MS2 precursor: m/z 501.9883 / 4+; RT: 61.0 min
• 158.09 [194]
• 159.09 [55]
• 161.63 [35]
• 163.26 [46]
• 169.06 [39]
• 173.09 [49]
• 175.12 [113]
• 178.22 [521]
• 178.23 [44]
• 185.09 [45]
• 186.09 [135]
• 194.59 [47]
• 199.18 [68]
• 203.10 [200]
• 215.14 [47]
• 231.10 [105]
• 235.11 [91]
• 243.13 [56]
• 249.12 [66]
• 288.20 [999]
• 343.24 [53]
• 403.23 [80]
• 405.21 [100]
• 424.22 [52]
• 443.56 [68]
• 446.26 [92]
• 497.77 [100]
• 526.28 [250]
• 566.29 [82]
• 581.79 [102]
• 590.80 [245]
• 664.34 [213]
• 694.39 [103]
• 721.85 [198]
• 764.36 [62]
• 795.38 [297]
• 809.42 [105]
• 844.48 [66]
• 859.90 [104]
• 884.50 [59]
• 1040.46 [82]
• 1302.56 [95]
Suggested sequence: NATEFDFEK[GG]DKYDIR [99%]
Modifications: a diglycine remnant of ubiquitin on K9 | Chemical formula: C88H129N23O31 | Theoretical neutral mass: 2003.9225 Da | Error: +0.8 ppm | Share of listed intensity explained: 67% | Backbone bonds with an ion: 13 of 14 | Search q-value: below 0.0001 | Source protein: MORC family CW-type zinc finger protein 3 (MORC3, Q14149) | Position in protein: 206-220 | Protein's organism: Homo sapiens | Neutral mass: 2003.924 Da | Stretches of unproven order: N1-A2
Matched peaks: y1 = 175.12, y2 = 288.20, y3 = 403.23, y4 = 566.29, y5 = 694.39, y6 = 809.42, y6(2+) = 405.21, y7(2+) = 526.28, y8(2+) = 590.80, y9(2+) = 664.34, y10(2+) = 721.85, y11(2+) = 795.38, y12(2+) = 859.90, b2 = 186.09, y8-18(2+) = 581.79, b2-17 = 169.06, a2 = 158.09, internal-AT = 173.09, internal-TE-28 = 203.10, internal-TE = 231.10

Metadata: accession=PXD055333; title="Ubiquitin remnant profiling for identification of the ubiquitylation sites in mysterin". Species: Homo sapiens. The digestion used trypsin. Spectra were acquired by HCD fragmentation; the instrument was Orbitrap Fusion Lumos.